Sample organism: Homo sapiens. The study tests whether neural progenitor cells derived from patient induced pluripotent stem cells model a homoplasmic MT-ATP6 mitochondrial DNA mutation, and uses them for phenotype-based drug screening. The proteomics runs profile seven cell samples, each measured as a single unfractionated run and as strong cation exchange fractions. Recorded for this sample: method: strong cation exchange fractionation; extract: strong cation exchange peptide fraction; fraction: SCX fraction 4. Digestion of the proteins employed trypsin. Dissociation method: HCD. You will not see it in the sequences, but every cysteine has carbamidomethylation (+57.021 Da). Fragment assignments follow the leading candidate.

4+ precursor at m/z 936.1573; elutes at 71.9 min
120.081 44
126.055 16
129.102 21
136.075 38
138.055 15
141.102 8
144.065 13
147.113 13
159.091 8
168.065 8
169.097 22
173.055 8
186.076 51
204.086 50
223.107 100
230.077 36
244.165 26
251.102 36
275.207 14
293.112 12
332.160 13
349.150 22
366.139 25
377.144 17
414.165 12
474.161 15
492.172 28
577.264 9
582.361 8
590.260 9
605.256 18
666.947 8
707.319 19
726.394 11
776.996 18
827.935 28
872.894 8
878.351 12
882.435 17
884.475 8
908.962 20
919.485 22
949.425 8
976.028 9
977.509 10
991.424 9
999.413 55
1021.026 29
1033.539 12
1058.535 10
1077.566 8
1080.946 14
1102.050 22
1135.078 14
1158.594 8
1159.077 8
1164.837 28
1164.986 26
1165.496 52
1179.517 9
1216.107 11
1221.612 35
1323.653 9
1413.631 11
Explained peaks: 120.081 [immonium F] | 129.102 [y1-H2O] | 136.075 [immonium Y] | 147.113 [y1] | 159.091 [immonium W] | 223.107 [a2] | 251.102 [b2] | 275.207 [y2] | 332.160 [internal PAY] | 414.165 [b3] | 582.361 [internal PKDKL] | 590.260 [y9++] | 707.319 [b11++] | 776.996 [y19+++] | 872.894 [b14++] | 949.425 [y7] | 999.413 [y16++] | 1080.946 [y17++] | 1164.986 [y19++] | 1165.496 [y19++ isotope] | 1179.517 [y9] | 1413.631 [b11]
Candidates, best first:
* SYYEECPKDKLPAYPESFDQDTEDDEWEKK (confidence 90%)
PTMs: only the fixed ones | Calculated monoisotopic mass: 3740.5988 Da | Bonds covered: 9 of 29